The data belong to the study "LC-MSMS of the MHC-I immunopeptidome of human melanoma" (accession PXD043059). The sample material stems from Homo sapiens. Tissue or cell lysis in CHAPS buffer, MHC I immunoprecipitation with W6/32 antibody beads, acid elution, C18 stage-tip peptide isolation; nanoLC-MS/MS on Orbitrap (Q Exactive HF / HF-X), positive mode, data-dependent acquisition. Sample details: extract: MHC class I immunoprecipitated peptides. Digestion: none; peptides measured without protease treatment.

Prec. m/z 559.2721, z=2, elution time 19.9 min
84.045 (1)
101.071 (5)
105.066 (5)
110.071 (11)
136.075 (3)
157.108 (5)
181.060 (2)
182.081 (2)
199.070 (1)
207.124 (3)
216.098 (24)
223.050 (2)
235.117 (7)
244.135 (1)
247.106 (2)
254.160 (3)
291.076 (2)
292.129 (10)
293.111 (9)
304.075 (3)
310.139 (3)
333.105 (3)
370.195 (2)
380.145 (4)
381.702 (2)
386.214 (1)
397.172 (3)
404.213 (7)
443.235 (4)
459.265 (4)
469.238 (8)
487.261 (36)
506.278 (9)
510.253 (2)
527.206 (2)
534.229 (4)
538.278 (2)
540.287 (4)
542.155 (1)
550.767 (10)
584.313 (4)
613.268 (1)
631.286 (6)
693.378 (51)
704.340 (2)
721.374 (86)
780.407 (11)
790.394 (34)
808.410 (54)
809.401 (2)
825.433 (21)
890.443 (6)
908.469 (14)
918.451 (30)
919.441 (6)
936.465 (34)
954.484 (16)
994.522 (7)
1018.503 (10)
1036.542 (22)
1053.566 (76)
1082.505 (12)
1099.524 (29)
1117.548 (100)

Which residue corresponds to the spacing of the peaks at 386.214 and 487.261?
Observed 101.047, residue mass 101.048, matched to threonine (T).

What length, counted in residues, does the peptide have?
9 residues in total.

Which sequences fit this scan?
{"RQTTPHSQY": 0.99}

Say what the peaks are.
182.081: y1 +Y | 310.139: y2 +Q | 397.172: y3 +S | 534.229: y4 +H | 631.286: y5 +P | 386.214: b3 +RQT | 487.261: b4 +T | 244.135: b4++ | 584.313: b5 +P | 721.374: b6 +H | 808.410: b7 +S | 936.465: b8 +Q | 292.129: y2-H2O | 293.111: y2-NH3 | 380.145: y3-NH3 | 613.268: y5-H2O | 704.340: b6-NH3 | 790.394: b7-H2O | 918.451: b8-H2O | 919.441: b8-NH3 | 459.265: a4 | 693.378: a6 | 780.407: a7 | 908.469: a8 | 550.767: prec-NH3++ | 207.124: internal PH-CO | 216.098: internal SQ | 235.117: internal PH | 84.045: Imm-Q-NH3 | 101.071: Imm-Q | 110.071: Imm-H | 136.075: Imm-Y

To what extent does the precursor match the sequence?
A theoretical m/z of 559.2729 puts the error at -1.4 ppm.

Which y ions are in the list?
y1, y2, y3, y4 and y5.